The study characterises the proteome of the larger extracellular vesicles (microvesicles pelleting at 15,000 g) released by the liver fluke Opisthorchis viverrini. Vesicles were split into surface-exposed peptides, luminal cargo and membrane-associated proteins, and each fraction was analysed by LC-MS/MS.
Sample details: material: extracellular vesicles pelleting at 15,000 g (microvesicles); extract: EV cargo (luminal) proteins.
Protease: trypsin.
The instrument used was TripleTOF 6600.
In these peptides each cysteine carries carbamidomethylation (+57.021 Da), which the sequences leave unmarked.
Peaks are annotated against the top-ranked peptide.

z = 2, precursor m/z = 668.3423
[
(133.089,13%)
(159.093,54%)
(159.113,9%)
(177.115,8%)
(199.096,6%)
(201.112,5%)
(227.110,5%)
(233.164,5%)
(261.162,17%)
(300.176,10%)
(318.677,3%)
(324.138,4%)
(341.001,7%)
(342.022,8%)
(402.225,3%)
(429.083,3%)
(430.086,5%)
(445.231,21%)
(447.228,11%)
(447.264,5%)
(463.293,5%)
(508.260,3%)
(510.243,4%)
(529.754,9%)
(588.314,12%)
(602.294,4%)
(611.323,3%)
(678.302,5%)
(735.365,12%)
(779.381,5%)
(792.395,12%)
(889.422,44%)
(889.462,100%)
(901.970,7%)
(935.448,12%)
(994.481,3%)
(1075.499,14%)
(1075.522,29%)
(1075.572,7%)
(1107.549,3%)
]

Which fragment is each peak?
y5 588.314
y6 735.365
y7 792.395
y8 889.462
y8++ 445.231
y9 1075.522
b2 261.162
y9-NH3++ 529.754
a2 233.164
imm. W 159.093

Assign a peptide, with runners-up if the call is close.
FLWPGFGENLR (0.99)

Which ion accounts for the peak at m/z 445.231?
m/z 445.231 is identified as y8++, representing the last 8 residues (PGFGENLR), charge 2+.

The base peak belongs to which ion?
m/z 889.462 is assigned as y8, that is, the last 8 residues (PGFGENLR), charge 1+.

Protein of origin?
phosphoenolpyruvate carboxykinase (GTP) (T265_07882, A0A074ZAX5), residues 520 to 530; the same sequence is also encoded elsewhere (other genes: 1).